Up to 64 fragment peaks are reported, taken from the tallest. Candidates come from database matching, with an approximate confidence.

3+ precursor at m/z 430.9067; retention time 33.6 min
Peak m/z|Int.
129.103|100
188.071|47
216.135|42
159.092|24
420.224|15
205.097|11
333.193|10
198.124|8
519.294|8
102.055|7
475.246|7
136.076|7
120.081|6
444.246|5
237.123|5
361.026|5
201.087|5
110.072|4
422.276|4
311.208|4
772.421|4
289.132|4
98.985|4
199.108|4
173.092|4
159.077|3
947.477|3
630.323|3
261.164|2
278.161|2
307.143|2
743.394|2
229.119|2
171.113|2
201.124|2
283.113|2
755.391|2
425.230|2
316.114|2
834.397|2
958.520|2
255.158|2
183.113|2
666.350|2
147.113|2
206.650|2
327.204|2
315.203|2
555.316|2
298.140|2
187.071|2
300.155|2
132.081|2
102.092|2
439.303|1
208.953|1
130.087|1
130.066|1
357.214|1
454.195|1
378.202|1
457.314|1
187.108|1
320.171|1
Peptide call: KSKLDAEVSKW, secure, 99%
Modifications: none; Precursor mass error: +0.2 ppm; Intensity explained: 40%; Bonds covered: 7 of 10; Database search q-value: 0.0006; Taxon: Homo sapiens; Measured neutral mass: 1289.698 Da
Peak assignments:
102.06 → imm E
159.09 → imm W
198.12 → b2-18
199.11 → b2-17
205.10 → y1
216.14 → b2
278.16 → b5-17^2+
300.16 → internal-LDA
315.20 → internal-VSK
316.11 → internal-DAE
327.20 → b3-17
333.19 → y2
357.21 → internal-KLD
378.20 → b7-17^2+
420.22 → y3
425.23 → parent-17^3+
439.30 → b4-18
444.25 → internal-SKLD
457.31 → b4
519.29 → y4
555.32 → b5-17
630.32 → y5-18
755.39 → b7-17
772.42 → b7
834.40 → y7
947.48 → y8
958.52 → b9

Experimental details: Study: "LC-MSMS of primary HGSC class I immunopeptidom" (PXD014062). Species sampled: Homo sapiens. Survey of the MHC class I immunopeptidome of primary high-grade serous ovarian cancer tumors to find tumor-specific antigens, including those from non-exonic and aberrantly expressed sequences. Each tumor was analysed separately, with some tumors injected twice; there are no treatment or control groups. The sample: material: ovarian tumor tissue; clinical group: high-grade serous ovarian carcinoma; extract: MHC class I immunoprecipitated peptides (W6/32). Sample preparation did not include digestion with a protease. Instrument for these spectra: Q Exactive HF.